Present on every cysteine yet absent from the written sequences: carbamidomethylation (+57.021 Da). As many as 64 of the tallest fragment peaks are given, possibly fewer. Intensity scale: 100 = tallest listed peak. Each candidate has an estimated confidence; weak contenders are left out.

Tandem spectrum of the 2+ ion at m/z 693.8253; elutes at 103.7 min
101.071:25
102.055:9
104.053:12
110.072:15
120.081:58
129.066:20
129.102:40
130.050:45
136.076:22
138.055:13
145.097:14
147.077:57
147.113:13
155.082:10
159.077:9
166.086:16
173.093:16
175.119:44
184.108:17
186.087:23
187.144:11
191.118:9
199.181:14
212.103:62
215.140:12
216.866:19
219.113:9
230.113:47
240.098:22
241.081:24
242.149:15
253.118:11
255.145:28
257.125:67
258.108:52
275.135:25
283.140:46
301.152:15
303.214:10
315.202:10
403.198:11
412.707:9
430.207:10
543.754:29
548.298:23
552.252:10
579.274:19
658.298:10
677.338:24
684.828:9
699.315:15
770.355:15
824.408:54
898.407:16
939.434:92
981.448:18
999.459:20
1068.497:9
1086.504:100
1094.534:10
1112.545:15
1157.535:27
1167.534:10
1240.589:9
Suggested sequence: AGTAFDFENMKR [confident, 99%]
Chemical formula: C60H91N17O19S
Theoretical neutral mass: 1385.6398 Da
Intensity explained: 53%
Backbone bonds with an ion: 9 of 11
Taxon: Homo sapiens
Measured neutral mass: 1385.636 Da
Order not fixed by the main ion series: A1-G2, N9-M10
Ion assignments: {"1086.504": "y8+", "939.434": "y7+", "212.103": "b3-H2O+", "120.081": "imm. F", "824.408": "y6+", "230.113": "b3+", "283.140": "b4-H2O+", "175.119": "y1+", "543.754": "y8++", "1157.535": "y9+", "101.071": "a2+", "677.338": "y5+", "548.298": "y4+", "129.066": "b2+", "579.274": "y9++", "173.093": "internal TA", "301.152": "b4+", "145.097": "internal TA-CO", "104.053": "imm. M", "155.082": "internal TA-H2O", "303.214": "y2+", "430.207": "b5-H2O+", "684.828": "parent-H2O++", "219.113": "internal AF", "102.055": "imm. E", "1068.497": "y8-H2O+", "412.707": "y6++", "191.118": "internal AF-CO", "159.077": "internal GT"}

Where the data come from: Origin (species): Homo sapiens. Recorded for this sample: material: brain tissue; clinical group: idiopathic Parkinson's disease. The digestion used trypsin. Instrument: Q Exactive HF (fragmentation by HCD).